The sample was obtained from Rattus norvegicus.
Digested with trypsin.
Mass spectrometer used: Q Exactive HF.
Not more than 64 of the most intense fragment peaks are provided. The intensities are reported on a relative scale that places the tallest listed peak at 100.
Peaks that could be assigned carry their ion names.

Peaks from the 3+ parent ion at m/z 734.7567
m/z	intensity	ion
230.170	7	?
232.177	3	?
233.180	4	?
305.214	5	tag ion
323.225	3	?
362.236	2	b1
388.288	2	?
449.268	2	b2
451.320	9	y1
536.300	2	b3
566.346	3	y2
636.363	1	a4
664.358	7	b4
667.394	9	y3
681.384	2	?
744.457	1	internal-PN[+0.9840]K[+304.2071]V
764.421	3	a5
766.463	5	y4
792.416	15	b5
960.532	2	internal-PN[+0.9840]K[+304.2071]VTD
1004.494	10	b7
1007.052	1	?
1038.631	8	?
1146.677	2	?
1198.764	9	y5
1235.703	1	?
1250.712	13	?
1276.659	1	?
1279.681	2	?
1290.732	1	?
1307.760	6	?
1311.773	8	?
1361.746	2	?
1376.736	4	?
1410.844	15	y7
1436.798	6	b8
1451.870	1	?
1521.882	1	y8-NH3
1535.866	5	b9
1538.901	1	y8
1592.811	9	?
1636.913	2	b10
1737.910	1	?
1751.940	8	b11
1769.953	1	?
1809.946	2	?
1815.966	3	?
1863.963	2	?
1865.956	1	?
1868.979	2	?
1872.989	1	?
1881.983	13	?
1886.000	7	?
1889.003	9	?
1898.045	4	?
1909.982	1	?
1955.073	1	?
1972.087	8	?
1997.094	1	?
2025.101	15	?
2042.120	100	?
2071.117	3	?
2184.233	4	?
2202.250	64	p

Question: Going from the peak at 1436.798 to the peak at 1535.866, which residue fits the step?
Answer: A residue mass of 99.068, that of valine (V), matches the observed gap of 99.068.

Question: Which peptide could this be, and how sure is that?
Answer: [+304.2071]-GSSQQPN[+0.9840]K[+304.2071]VTDK[+304.2071] (confident)

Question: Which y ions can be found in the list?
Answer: y1, y2, y3, y4, y5, y7 and y8.